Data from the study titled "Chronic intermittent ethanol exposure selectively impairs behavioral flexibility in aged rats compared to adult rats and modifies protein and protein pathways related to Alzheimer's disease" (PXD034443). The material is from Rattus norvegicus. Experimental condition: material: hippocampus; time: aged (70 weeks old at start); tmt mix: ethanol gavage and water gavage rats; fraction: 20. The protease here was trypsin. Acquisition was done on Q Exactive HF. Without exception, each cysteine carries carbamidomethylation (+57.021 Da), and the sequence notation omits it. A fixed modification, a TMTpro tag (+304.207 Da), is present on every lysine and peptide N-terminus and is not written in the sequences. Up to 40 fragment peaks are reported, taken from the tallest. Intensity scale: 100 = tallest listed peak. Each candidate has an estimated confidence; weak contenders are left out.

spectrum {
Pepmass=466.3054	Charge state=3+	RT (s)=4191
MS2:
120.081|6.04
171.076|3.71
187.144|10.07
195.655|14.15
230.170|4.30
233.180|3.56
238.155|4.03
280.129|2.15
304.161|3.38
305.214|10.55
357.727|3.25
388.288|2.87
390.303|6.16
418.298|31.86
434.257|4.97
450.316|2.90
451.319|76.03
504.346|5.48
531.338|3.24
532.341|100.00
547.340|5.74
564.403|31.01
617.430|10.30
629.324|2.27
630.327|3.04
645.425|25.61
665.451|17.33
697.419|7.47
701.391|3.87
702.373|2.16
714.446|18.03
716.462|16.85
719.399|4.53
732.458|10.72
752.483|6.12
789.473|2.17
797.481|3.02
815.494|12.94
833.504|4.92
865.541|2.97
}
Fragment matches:
305.214: tag ion
390.303: a1
418.298: b1
451.319: y1
504.346: a2
532.341: b2
564.403: y2
617.430: a3
645.425: b3
665.451: y3
714.446: b4-H2O
732.458: b4
752.483: y4
815.494: b5-H2O
833.504: b5
Peptide matches:
  INLSTLK | confident, 99%
Modifications: only the fixed ones
Formula: C51[13C]14H115N11[15N]4O17
Explained intensity: 75%
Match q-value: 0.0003
Observed mass: 1395.894 Da
Residues whose order the peaks leave open: none